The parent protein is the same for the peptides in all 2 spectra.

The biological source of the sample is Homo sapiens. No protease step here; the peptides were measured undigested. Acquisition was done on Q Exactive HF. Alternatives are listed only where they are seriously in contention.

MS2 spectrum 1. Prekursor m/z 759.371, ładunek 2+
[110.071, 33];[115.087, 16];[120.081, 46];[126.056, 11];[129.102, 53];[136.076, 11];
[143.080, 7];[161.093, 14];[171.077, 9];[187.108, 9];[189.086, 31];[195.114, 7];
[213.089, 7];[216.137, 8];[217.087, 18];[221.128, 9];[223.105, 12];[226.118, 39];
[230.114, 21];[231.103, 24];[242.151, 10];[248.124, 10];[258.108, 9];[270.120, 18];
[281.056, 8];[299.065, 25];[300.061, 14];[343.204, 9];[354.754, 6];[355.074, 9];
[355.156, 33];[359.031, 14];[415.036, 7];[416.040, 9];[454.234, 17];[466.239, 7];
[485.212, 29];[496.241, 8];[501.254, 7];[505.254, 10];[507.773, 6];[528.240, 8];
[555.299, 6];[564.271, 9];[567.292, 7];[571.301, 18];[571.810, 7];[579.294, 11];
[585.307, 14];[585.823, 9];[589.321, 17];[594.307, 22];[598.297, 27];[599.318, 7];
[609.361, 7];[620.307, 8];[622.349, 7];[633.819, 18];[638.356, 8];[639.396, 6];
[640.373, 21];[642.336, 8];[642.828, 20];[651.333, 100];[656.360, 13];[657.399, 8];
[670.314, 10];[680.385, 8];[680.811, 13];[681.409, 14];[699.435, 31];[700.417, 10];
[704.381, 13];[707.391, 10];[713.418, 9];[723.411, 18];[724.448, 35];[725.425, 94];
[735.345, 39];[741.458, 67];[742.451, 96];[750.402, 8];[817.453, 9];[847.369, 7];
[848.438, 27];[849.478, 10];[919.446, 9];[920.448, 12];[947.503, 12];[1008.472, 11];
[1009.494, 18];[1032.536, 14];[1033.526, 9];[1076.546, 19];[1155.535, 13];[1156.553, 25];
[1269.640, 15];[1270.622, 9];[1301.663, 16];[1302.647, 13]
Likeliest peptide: SEPQEVLHIGSAHN (prob. 0.99)
Peak labels:
y2 270.12
y5 485.21
y6 598.30
y7 735.35
y8 848.44
y9 947.50
y10 1076.55
y12 1301.66
y12++ 651.33
b6 670.31
b8 920.45
b9 1033.53
y12-H2O++ 642.34
y12-NH3++ 642.83
a2 189.09
imm. H 110.07

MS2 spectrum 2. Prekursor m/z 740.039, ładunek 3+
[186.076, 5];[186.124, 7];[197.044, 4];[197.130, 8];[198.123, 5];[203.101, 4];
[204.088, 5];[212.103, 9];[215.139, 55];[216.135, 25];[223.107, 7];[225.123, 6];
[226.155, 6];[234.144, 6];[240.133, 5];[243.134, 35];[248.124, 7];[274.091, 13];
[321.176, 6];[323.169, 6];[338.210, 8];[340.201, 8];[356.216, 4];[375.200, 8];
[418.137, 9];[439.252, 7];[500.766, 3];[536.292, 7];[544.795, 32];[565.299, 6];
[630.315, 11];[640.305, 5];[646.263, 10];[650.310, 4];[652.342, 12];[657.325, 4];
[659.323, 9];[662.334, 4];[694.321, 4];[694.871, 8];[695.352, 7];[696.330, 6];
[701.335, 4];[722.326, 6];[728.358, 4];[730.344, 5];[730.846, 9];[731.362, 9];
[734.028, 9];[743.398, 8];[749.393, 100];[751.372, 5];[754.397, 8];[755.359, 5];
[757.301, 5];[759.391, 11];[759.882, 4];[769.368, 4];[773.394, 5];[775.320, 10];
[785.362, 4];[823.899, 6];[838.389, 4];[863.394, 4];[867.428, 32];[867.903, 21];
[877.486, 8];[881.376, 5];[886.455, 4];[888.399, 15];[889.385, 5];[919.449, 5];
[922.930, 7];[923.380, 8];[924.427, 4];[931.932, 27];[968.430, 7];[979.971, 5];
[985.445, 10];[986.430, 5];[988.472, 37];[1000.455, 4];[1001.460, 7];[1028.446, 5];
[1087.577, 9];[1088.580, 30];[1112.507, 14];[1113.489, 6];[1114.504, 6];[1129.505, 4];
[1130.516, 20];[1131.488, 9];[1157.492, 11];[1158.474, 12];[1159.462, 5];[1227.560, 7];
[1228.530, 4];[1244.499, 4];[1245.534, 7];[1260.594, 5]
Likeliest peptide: EILESEEKGDPNKPSGFRSV (prob. 0.99)
Peak labels:
y5 565.30
y6 652.34
y7 749.39
y7++ 375.20
y8 877.49
y8++ 439.25
y10 1088.58
y10++ 544.80
y13++ 694.87
y14++ 759.39
y15++ 823.90
y16++ 867.43
y17++ 931.93
y18++ 988.47
y18+++ 659.32
b2 243.13
b3 356.22
b6 701.34
b10 1130.52
b11 1227.56
y10-NH3++ 536.29
y17-H2O++ 922.93
y18-NH3++ 979.97
b2-H2O 225.12
b3-H2O 338.21
b10-H2O 1112.51
b10-NH3 1113.49
a2 215.14
prec-H2O+++ 734.03
internal KG 186.12
internal PN 212.10
internal KP 226.16

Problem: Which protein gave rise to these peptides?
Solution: PDZ and LIM domain protein 1 (PDLIM1, O00151).

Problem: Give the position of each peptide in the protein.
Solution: SEPQEVLHIGSAHN (108-121), EILESEEKGDPNKPSGFRSV (221-240).

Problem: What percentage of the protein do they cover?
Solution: 34/329 residues (10%).